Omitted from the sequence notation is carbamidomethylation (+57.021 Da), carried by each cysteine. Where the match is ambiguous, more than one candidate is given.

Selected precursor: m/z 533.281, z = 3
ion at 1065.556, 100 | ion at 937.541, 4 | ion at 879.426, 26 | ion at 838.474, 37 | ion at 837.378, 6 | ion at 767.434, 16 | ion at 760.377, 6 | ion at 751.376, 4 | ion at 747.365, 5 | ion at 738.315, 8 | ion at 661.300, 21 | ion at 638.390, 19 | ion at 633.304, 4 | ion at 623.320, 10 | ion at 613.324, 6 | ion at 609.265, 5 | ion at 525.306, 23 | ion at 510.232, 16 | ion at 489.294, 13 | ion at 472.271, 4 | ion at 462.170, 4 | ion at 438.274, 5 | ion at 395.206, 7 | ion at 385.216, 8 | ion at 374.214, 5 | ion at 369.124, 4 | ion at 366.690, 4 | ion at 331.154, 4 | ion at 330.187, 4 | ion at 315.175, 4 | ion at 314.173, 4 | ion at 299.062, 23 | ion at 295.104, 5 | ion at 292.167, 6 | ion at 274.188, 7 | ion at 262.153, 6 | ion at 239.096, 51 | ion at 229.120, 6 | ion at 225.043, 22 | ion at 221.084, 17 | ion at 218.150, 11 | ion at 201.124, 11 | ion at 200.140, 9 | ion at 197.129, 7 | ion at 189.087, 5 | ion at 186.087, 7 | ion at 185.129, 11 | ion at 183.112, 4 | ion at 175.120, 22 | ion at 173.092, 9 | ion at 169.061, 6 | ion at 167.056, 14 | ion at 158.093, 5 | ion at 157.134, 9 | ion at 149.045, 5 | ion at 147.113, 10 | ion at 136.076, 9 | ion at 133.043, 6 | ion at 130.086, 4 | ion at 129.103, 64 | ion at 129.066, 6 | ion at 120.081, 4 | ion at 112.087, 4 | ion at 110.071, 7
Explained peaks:
147.113 y1 +K
438.274 y3 +YK
525.306 y4 +S
638.390 y5 +I
767.434 y6 +E
838.474 y7 +A
937.541 y8 +V
200.140 b2 +AK
661.300 b6
331.154 b6++
760.377 b7 +V
129.103 y1-H2O
130.086 y1-NH3
183.112 b2-NH3
633.304 a6
314.173 int(AEI)
462.170 int(TACE)
133.043 imm. C(cam)
136.076 imm. Y
Best hit: AKTACEVAEISYKK
Confidence: high
Modified residues: only the fixed ones; Chemical formula: C69H116N18O23S; Calculated monoisotopic mass: 1596.8181 Da; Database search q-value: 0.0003; Source protein: Catabolite activator protein (crp, A0A094XFJ0); Residues: 89-102; Species: Enterobacter cloacae

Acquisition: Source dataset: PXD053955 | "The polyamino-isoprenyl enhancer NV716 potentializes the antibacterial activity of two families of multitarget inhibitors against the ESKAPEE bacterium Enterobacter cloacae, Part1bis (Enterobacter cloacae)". Sample source (organism): Enterobacter cloacae. Recorded for this sample: strain: ATCC 23355; material: cell lysate; extract: streptavidin enrichment of click-labelled proteins. Protein cleavage by trypsin. Which instrument? Q Exactive Plus. Multiply charged fragments may be listed at their singly charged m/z, since the data were charge-deconvoluted.